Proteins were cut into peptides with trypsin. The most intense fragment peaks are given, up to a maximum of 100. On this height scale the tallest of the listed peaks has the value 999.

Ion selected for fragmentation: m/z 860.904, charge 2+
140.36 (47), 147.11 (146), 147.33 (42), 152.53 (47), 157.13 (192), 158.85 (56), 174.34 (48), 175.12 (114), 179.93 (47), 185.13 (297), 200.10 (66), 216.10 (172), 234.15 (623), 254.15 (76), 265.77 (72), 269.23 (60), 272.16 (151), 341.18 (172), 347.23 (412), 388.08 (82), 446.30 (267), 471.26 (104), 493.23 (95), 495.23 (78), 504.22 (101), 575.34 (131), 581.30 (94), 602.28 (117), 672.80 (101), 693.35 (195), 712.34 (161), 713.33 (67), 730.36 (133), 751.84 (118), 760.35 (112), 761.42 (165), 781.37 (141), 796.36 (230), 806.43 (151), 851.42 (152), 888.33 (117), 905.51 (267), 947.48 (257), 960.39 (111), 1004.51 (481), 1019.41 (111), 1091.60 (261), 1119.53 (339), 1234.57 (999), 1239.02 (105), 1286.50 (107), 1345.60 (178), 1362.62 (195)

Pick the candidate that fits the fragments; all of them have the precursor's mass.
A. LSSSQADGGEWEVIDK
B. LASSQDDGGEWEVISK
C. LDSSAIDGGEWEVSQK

The answer is B. Totals of matched b and y ions: 1 for A, 15 for B and 1 for C.

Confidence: 99%
Labelled peaks: y1 (147.11), a2 (157.13), b2 (185.13), int(SQ) (216.10), y2 (234.15), b3-H2O (254.15), b3 (272.16), b4-H2O (341.18), y3 (347.23), y4 (446.30), y5 (575.34), b6 (602.28), y6 (761.42), y8 (947.48), b10 (960.39), y9 (1004.51), y10 (1119.53), y11 (1234.57), y12-NH3 (1345.60), y12 (1362.62)